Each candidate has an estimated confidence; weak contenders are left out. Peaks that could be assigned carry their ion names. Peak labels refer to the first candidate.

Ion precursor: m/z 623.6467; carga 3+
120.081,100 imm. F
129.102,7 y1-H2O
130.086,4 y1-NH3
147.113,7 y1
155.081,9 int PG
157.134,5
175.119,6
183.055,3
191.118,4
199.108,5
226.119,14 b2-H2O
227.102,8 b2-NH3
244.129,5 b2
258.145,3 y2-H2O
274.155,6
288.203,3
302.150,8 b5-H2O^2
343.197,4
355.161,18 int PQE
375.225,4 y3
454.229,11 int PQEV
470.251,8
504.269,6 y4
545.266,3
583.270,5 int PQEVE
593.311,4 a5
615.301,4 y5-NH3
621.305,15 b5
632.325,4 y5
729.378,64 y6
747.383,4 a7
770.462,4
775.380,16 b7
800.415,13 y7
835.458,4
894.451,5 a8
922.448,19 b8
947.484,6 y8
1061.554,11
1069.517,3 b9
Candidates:
  KDFMVPGFFAPQEVEK - 0.99
Modifications: none | Elemental formula: C88H129N19O24S | Calculated mass: 1867.9179 Da | Bond coverage: 10 of 15 | Precursor neutral mass: 1867.918 Da | Residues whose order the peaks leave open: K1-D2, F3-V5, P6-G7, V14-E15

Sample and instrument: The study's record names Spodoptera frugiperda and Trichoplusia ni. Sample conditions: strain: Sf21; material: cells; extract: tryptic peptides, high pH reversed-phase prefractionated; method: MaxQuant Andromeda peak list, HCD FTMS. Cleaved with trypsin. These are deconvoluted peaks, so an ion of higher charge, the precursor included, can appear at its 1+ m/z.